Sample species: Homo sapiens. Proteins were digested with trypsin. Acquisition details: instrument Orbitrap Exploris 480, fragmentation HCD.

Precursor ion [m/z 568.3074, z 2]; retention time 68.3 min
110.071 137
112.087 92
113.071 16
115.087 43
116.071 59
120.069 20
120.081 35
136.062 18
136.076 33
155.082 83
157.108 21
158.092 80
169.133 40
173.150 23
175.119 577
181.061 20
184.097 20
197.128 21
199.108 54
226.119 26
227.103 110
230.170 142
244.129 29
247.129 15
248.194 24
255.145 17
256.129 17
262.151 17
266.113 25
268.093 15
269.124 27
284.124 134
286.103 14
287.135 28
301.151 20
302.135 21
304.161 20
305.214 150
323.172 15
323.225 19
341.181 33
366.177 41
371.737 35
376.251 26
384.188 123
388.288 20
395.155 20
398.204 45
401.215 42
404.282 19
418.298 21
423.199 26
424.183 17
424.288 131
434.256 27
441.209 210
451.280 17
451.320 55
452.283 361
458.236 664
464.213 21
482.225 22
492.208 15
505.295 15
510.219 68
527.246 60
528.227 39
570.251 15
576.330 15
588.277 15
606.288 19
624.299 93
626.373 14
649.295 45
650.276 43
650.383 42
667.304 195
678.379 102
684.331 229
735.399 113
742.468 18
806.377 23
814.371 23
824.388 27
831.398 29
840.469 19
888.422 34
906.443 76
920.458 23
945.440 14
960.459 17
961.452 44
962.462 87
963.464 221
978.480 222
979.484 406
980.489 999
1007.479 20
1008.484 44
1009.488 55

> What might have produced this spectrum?
- [TMTpro]-FPEGPER, 98%

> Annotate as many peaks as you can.
175.119 [y1+]; 304.161 [y2+]; 401.215 [y3+]; 458.236 [y4+]; 684.331 [y6+]; 452.283 [b1+]; 678.379 [b3+]; 735.399 [b4+]; 157.108 [y1-H2O+]; 158.092 [y1-NH3+]; 287.135 [y2-NH3+]; 384.188 [y3-NH3+]; 441.209 [y4-NH3+]; 570.251 [y5-NH3+]; 667.304 [y6-NH3+]; 424.288 [a1+]; 650.383 [a3+]; 266.113 [int PEG-H2O]; 284.124 [int PEG]; 510.219 [int PEGPE]; 112.087 [immonium R-NH3]; 120.081 [immonium F]; 305.214 [intact tag]

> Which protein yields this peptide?
Rho guanine nucleotide exchange factor 2 (ARHGEF2, Q92974), residues 767 to 773; the same sequence is also encoded elsewhere (other genes: 1).

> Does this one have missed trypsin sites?
Zero.

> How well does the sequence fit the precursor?
Calc. m/z 568.3070, error +0.7 ppm.

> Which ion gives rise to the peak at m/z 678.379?
At m/z 678.379: b3+, corresponding to the first 3 residues (FPE), charge 1+.